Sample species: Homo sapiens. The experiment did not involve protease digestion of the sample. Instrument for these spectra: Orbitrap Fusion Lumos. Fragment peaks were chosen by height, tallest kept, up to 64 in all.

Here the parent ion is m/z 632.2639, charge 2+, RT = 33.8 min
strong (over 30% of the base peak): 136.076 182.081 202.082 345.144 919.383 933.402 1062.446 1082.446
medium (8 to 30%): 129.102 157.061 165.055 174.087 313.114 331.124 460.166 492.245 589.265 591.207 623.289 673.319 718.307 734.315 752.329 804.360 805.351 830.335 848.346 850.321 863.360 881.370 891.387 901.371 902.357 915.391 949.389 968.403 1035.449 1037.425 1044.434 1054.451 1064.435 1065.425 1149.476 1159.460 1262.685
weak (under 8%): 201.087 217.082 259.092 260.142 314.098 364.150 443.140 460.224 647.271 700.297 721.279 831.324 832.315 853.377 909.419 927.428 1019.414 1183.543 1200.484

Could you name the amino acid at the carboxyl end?
Tyrosine [Y].

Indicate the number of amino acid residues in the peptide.
It contains 10 residues.

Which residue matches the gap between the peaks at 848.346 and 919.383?
Difference 71.037, in line with alanine (A) (residue mass 71.037).

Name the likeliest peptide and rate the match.
NSEEMKEAYY
Est. probability: 99%
Alternative assignments: none

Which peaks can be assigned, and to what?
136.076 [Imm-Y], 919.383 [b8], 182.081 [y1], 933.402 [y7], 1062.446 [y8], 1082.446 [b9], 202.082 [b2], 345.144 [y2], 174.087 [a2], 848.346 [b7], 804.360 [y6], 673.319 [y5], 902.357 [b8-17], 460.166 [b4], 492.245 [internal-KEAY], 331.124 [b3], 1054.451 [a9], 901.371 [b8-18], 1044.434 [y8-18], 915.391 [y7-18], 1065.425 [b9-17], 313.114 [b3-18], 891.387 [a8], 1064.435 [b9-18], 591.207 [b5], 1149.476 [y9], 830.335 [b7-18], 201.087 [internal-EA], 259.092 [internal-EE], 443.140 [b4-17], 314.098 [b3-17], 217.082 [internal-SE], 260.142 [internal-MK], 460.224 [internal-MKEA], 364.150 [internal-EAY], 831.324 [b7-17]

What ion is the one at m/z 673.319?
Ion y5 is the peak at m/z 673.319: the last 5 residues (KEAYY), charge 1+.